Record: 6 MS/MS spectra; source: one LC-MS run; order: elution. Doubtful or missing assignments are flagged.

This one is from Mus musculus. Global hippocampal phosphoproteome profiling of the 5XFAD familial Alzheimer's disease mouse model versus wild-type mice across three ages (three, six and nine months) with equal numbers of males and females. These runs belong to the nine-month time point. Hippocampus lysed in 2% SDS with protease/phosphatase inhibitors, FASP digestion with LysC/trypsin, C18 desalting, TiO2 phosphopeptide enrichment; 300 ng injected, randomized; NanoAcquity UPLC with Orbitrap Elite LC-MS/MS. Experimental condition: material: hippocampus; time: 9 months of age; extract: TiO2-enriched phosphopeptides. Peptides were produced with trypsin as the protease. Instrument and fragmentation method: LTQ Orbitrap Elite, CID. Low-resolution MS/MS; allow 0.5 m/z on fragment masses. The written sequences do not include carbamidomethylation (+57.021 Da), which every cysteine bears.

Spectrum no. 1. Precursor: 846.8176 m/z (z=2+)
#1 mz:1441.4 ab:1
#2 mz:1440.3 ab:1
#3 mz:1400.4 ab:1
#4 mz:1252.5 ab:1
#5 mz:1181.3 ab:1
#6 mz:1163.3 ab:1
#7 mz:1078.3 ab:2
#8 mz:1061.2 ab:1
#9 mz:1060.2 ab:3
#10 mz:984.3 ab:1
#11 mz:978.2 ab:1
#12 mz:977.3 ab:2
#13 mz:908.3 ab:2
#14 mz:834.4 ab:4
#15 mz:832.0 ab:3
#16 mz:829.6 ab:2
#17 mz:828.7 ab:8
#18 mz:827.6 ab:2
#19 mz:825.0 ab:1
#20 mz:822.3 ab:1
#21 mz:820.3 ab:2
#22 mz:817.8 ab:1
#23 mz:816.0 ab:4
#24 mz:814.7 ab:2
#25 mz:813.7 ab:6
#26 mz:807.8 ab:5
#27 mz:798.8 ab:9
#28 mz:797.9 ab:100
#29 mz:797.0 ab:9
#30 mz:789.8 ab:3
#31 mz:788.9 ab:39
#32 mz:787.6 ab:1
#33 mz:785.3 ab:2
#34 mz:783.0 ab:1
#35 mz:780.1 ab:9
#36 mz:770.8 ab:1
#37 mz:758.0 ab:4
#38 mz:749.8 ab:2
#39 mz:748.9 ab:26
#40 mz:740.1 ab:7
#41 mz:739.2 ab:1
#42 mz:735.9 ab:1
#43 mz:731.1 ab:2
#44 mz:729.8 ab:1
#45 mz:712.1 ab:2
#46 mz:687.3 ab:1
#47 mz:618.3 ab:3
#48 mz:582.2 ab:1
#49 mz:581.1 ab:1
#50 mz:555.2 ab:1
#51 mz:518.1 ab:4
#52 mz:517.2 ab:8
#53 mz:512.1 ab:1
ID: HDTSAS(+79.97)TQS(+79.97)TPASSR
How sure: 60%
Competing matches: HDTSAST(+79.97)QS(+79.97)TPASSR (prob. 25%); HDTSAS(+79.97)TQST(+79.97)PASSR (prob. 10%)
Localization is not certain.
Protein's organism: Mus musculus
What each peak is (best match):
| m/z | ion |
|---|---|
| 517.2 | y5 |
| 518.1 | y5 M+1 |
| 581.1 | b6-H3PO4 |
| 618.3 | y6 |
| 687.3 | y7-H3PO4 |
| 780.1 | b7 |
| 797.9 | precursor-H3PO4^2 |
| 977.3 | b9-H3PO4 |
| 978.2 | b9-H3PO4 M+1 |
| 1078.3 | b10-H3PO4 |

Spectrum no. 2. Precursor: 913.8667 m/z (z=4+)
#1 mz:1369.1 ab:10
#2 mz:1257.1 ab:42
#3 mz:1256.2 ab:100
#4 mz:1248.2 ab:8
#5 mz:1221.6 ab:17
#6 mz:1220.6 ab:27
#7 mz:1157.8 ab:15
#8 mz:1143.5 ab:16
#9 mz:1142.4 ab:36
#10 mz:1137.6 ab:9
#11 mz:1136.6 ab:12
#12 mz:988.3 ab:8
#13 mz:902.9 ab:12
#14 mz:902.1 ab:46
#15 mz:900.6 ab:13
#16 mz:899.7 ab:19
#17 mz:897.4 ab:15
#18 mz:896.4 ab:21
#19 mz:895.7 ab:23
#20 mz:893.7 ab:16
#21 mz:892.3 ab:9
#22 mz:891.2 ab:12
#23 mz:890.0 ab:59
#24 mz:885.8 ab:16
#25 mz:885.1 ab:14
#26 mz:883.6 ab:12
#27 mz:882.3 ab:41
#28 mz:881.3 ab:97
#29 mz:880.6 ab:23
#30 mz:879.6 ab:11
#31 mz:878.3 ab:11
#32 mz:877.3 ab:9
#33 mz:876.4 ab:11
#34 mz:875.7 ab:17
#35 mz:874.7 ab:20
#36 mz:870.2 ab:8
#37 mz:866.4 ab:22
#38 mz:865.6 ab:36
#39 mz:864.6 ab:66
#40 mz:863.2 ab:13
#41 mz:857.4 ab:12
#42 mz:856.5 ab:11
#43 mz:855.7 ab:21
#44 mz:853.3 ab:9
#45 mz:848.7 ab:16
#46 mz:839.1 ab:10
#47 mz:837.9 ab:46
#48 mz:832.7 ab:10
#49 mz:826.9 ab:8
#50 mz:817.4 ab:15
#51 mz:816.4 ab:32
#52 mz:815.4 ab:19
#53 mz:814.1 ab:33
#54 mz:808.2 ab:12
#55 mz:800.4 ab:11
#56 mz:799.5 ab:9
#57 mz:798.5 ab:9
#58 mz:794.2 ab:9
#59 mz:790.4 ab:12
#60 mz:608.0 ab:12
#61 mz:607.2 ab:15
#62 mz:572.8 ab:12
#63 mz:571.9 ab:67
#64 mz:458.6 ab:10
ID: (-17.03)-QRS(+79.97)DDESPSTSSGSSDADQRDPAAPEPEEQEER
How sure: 65%
Competing matches: (-17.03)-QRSDDES(+79.97)PSTSSGSSDADQRDPAAPEPEEQEER (prob. 20%); something else (prob. 15%)
Localization is not certain.
Protein's organism: Mus musculus
What each peak is (best match):
| m/z | ion |
|---|---|
| 571.9 | y9^2 |
| 794.2 | b6 |
| 814.1 | b23^3 |
| 826.9 | y14^2 |
| 837.9 | b24^3 |
| 863.2 | b7-H2O |
| 870.2 | b25^3 or b17-H2O^2 |
| 879.6 | b17^2 |
| 881.3 | b7 |
| 882.3 | b7 M+1 |
| 988.3 | b28^3 |
| 1136.6 | b21^2 |
| 1142.4 | y9 |
| 1143.5 | y9 M+1 |
| 1220.6 | b23^2 |
| 1256.2 | b24^2 |
| 1369.1 | b26^2 |

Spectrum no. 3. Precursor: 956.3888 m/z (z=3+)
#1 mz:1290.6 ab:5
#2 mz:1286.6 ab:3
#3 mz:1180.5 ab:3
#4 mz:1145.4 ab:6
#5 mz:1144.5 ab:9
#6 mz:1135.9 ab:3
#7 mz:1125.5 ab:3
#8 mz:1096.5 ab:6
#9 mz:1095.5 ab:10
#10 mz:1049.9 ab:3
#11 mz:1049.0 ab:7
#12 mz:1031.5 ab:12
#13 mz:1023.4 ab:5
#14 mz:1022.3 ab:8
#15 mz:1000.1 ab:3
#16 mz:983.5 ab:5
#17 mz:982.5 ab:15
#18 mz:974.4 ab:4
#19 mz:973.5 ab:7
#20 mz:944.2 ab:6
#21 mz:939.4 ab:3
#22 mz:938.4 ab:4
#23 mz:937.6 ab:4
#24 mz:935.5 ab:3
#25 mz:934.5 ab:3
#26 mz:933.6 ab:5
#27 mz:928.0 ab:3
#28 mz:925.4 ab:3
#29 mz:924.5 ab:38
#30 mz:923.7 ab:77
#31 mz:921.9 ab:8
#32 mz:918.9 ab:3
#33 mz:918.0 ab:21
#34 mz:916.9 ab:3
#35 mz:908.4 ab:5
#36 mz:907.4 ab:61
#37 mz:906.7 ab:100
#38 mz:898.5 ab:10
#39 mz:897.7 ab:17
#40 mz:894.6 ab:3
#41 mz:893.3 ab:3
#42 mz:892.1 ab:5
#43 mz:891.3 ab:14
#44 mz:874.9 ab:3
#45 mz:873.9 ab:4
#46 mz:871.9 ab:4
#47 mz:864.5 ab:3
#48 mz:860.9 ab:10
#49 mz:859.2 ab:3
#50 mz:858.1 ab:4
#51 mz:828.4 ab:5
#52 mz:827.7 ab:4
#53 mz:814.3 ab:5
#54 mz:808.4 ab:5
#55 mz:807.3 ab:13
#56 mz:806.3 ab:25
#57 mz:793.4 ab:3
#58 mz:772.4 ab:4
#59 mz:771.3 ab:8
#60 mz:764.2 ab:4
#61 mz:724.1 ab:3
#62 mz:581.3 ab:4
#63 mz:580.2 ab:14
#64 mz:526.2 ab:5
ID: SAEPTREPGAEAES(+79.97)GS(+79.97)ESEPEPGPGPR
How sure: 65%
Competing matches: SAEPTREPGAEAES(+79.97)GSES(+79.97)EPEPGPGPR (prob. 10%); SAEPTREPGAEAESGS(+79.97)ES(+79.97)EPEPGPGPR (prob. 10%)
Localization is not certain.
Protein's organism: Mus musculus
What each peak is (best match):
| m/z | ion |
|---|---|
| 580.2 | y6 |
| 581.3 | y6 M+1 |
| 771.3 | b7 |
| 772.4 | b7 M+1 |
| 806.3 | y8 |
| 807.3 | y8 M+1 |
| 860.9 | y24^3 |
| 871.9 | y16^2 |
| 907.4 | b9-H2O |
| 918.0 | b18-H3PO4^2 |
| 923.7 | precursor-H3PO4^3 |
| 982.5 | b19-H3PO4^2 |
| 1022.3 | y10 |
| 1023.4 | y10 M+1 |
| 1031.5 | b19^2 |
| 1049.0 | y20^2 |
| 1095.5 | b21-H3PO4^2 |
| 1125.5 | b11 |
| 1144.5 | b21^2 |

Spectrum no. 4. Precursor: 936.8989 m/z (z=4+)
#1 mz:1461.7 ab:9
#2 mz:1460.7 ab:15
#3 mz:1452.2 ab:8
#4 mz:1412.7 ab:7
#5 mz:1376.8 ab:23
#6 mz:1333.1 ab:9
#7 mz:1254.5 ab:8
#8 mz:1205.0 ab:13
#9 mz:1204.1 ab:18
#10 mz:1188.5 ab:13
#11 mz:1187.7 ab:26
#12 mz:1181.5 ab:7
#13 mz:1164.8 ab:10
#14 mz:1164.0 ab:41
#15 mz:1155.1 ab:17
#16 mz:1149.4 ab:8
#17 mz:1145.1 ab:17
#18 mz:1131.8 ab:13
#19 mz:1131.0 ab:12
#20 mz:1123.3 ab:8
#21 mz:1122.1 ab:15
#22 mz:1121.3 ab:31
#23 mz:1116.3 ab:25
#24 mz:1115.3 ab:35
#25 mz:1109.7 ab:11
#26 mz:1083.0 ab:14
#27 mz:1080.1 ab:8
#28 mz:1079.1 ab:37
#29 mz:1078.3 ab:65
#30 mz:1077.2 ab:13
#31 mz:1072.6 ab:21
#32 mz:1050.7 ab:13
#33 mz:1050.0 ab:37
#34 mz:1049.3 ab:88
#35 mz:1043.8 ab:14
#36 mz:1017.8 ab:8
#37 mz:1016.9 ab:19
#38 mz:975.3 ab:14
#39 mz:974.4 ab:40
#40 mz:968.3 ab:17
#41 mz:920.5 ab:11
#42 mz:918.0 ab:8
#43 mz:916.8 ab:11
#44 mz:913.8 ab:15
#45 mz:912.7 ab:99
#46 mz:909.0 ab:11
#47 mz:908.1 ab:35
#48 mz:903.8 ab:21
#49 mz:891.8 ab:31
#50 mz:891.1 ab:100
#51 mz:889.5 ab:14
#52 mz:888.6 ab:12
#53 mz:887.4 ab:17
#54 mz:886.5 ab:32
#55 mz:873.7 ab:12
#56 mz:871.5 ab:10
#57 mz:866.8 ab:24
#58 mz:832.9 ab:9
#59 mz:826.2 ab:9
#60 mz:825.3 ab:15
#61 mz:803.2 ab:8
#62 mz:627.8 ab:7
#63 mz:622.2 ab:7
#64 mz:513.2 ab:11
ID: LAAGAESPQPASGNS(+79.97)PSEDDRSKSAPTS(+79.97)PCDQELK
How sure: 45%
Competing matches: LAAGAES(+79.97)PQPASGNSPSEDDRSKSAPTS(+79.97)PCDQELK (prob. 20%); LAAGAESPQPAS(+79.97)GNSPSEDDRSKSAPTS(+79.97)PCDQELK (prob. 10%); LAAGAESPQPASGNS(+79.97)PSEDDRSKSAPT(+79.97)SPCDQELK (prob. 5%); something else (prob. 20%)
Localization is not certain.
What each peak is (best match):
| m/z | ion |
|---|---|
| 513.2 | b6 |
| 627.8 | y10^2 |
| 825.3 | b9 |
| 826.2 | b9 M+1 |
| 866.8 | b18^2 |
| 889.5 | y7 |
| 912.7 | precursor-H3PO4^4 |
| 974.4 | y26^3 |
| 1049.3 | y28^3 |
| 1078.3 | y29^3 |
| 1115.3 | y19^2 or y20-H3PO4^2 |
| 1121.3 | y30^3 |
| 1145.1 | y31^3 |
| 1164.0 | y20^2 or y32^3 |
| 1181.5 | y33-H2O^3 |
| 1187.7 | y33^3 |
| 1254.5 | y10 |
| 1333.1 | y23^2 |
| 1376.8 | y24^2 |
| 1412.7 | y12 |
| 1460.7 | y26^2 |

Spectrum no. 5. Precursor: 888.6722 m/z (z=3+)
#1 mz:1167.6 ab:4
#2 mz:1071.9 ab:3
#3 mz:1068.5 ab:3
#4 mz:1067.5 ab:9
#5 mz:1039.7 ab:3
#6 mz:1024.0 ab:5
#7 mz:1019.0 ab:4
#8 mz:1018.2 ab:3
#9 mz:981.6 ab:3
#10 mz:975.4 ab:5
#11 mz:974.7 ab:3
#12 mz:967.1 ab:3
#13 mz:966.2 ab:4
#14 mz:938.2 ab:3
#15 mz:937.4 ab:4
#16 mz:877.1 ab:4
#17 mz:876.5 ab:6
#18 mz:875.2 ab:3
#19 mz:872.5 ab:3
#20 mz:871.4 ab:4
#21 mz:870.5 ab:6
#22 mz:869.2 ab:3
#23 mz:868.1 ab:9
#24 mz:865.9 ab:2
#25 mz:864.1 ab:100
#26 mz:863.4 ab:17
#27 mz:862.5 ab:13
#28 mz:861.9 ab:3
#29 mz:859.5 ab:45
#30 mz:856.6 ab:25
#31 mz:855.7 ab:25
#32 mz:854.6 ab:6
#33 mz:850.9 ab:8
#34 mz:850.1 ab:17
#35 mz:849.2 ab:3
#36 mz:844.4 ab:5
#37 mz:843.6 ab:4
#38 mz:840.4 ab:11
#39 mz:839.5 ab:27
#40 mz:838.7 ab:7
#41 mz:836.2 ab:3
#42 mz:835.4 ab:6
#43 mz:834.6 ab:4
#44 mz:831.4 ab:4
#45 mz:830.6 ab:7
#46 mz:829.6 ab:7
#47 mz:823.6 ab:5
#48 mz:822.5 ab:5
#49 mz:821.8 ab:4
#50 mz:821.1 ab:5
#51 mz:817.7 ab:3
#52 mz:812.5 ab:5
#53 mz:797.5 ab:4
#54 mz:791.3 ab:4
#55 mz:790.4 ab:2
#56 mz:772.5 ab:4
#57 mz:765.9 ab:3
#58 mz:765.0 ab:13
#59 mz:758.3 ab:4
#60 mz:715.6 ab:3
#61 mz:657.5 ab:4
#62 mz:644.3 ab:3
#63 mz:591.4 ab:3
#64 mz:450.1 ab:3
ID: ASATSLSGS(+79.97)DS(+79.97)ETEGKQPCSDDFK
How sure: 30%
Competing matches: ASATSLSGS(+79.97)DSET(+79.97)EGKQPCSDDFK (prob. 15%); ASATSLSGS(+79.97)DSETEGKQPCS(+79.97)DDFK (prob. 10%); ASATSLSGSDS(+79.97)ET(+79.97)EGKQPCSDDFK (prob. 5%); something else (prob. 40%)
Localization is not certain.
What each peak is (best match):
| m/z | ion |
|---|---|
| 850.1 | b17-H3PO4^2 |
| 859.5 | b10-H3PO4 |
| 868.1 | y7 |
| 869.2 | y7 M+1 |
| 1024.0 | y17^2 |
| 1067.5 | y18^2 |
| 1167.6 | y20^2 |

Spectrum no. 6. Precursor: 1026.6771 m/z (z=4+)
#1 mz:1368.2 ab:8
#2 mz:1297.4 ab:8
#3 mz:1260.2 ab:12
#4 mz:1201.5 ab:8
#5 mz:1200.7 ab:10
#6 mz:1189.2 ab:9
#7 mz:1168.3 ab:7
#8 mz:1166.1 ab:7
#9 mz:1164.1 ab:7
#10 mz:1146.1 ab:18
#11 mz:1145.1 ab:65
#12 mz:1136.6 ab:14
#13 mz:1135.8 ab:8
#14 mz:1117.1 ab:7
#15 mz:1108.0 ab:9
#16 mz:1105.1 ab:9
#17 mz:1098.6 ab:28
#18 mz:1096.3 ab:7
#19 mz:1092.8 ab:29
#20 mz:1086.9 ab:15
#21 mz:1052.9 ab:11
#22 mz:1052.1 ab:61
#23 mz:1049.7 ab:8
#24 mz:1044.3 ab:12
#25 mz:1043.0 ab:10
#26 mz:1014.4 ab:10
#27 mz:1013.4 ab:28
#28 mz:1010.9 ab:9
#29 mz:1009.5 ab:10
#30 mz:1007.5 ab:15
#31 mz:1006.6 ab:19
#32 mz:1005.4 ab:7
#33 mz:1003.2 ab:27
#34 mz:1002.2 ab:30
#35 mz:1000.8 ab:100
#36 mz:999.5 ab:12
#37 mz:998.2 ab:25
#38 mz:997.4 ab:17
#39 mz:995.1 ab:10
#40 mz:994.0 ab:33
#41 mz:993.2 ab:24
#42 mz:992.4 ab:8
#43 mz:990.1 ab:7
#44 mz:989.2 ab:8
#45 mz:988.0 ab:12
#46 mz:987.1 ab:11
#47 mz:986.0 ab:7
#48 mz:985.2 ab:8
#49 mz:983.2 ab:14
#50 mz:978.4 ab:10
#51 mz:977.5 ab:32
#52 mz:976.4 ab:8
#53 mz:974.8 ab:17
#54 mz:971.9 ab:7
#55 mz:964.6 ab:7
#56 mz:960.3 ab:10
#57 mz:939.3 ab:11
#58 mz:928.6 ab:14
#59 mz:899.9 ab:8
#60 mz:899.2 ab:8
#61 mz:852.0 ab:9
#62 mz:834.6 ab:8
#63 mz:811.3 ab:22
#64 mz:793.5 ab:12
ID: FTGYQTIQQQSSSETEGEGGNTADASS(+79.97)EEEGDRVEDGK
How sure: 45%
Competing matches: FTGYQTIQQQSSSETEGEGGNTADAS(+79.97)SEEEGDRVEDGK (prob. 35%); something else (prob. 20%)
Localization is not certain.
What each peak is (best match):
| m/z | ion |
|---|---|
| 811.3 | b7 |
| 852.0 | y15^2 |
| 1002.2 | precursor-H3PO4^4 |
| 1052.1 | y20^2 |
| 1145.1 | y22^2 |
| 1166.1 | b22^2 |
| 1260.2 | y24^2 |
| 1368.2 | y26^2 |